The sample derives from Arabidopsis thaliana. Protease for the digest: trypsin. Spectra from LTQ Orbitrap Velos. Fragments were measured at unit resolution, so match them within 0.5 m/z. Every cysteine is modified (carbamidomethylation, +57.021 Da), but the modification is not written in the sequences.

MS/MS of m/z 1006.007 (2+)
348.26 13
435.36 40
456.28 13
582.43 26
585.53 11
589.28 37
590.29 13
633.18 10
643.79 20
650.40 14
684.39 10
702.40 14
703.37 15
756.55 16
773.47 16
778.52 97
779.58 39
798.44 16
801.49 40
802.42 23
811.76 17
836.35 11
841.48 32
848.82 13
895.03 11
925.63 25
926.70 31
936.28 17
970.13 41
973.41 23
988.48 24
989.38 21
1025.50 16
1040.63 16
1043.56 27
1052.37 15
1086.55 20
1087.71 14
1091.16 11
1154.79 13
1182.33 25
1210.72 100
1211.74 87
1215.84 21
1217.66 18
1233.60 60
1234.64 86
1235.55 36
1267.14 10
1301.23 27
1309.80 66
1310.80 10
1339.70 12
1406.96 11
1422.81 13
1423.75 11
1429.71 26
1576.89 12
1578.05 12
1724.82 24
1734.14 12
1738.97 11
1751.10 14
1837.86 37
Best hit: (+26)-EGNFDLVGNNFPVFFIR
How sure: 0.40
Close rivals: none of these, probability 0.60
Fragment ions:
435.36 → y3 +FIR
582.43 → y4 +F
778.52 → y6 +PV
925.63 → y7 +F
1210.72 → y10 +GNN
1309.80 → y11 +V
1422.81 → y12 +L
589.28 → b5
702.40 → b6 +L
801.49 → b7 +V
1086.55 → b10 +GNN
1233.60 → b11 +F
1429.71 → b13 +PV
1576.89 → b14 +F
456.28 → b4-H2O
684.39 → b6-H2O
841.48 → b8-NH3
773.47 → a7
590.29 → b5 13C
779.58 → y6 13C
802.42 → b7 13C
1087.71 → b10 13C
1211.74 → y10 13C
1310.80 → y11 13C
1423.75 → y12 13C
1578.05 → b14 13C